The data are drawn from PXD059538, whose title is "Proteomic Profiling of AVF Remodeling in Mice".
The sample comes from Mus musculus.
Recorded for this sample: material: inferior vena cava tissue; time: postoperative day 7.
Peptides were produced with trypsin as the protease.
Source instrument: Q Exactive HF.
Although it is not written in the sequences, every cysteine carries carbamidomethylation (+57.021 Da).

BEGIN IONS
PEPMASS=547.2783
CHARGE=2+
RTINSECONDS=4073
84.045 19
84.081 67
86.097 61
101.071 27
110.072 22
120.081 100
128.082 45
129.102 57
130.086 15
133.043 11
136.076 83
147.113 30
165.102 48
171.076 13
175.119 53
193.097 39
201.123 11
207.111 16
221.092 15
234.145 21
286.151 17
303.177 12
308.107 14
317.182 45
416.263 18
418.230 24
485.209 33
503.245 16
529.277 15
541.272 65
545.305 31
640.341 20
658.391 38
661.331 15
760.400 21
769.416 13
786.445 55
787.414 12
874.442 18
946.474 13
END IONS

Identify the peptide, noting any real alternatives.
FCQLEIQR
Certainty: confident, 99%

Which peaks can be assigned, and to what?
84.045 (immonium E-H2O); 86.097 (immonium L/I); 101.071 (immonium Q); 120.081 (immonium F); 133.043 (immonium C(cam)); 175.119 (y1); 286.151 (y2-NH3); 303.177 (y2); 308.107 (b2); 416.263 (y3); 545.305 (y4); 658.391 (y5); 769.416 (y6-NH3); 786.445 (y6); 946.474 (y7)